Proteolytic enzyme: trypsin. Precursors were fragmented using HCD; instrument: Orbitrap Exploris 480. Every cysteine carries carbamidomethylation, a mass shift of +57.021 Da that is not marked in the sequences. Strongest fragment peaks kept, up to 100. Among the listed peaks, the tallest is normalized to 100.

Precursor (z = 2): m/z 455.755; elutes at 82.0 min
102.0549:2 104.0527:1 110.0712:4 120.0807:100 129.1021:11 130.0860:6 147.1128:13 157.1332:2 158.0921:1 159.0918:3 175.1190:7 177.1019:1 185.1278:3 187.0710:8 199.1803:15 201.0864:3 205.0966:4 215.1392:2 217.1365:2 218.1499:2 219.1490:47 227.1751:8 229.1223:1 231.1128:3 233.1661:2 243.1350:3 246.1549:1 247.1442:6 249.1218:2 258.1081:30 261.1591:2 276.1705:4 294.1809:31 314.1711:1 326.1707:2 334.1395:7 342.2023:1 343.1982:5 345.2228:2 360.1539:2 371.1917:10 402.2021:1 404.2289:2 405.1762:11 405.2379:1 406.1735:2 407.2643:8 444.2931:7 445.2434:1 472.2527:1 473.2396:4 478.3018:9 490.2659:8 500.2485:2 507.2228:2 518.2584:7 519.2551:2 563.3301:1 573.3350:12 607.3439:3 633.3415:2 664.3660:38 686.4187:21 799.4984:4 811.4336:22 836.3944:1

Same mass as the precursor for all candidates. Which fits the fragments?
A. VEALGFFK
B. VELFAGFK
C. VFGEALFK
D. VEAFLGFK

C, which is VFGEALFK.

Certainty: 99%
Peak identities: imm(E) (102.0549) | imm(F) (120.0807) | y1-H2O (129.1021) | y1-NH3 (130.0860) | y1 (147.1128) | int AL-CO (157.1332) | int FG-CO (177.1019) | int AL (185.1278) | int GE (187.0710) | int EA (201.0864) | int FG (205.0966) | a2 (219.1490) | int LF-CO (233.1661) | b2 (247.1442) | int GEA (258.1081) | int LF (261.1591) | a3 (276.1705) | y2 (294.1809) | int EAL (314.1711) | int FGE (334.1395) | int GEAL (371.1917) | int FGEA (405.1762) | y3 (407.2643) | y4 (478.3018) | y5 (607.3439) | y6 (664.3660) | y7 (811.4336)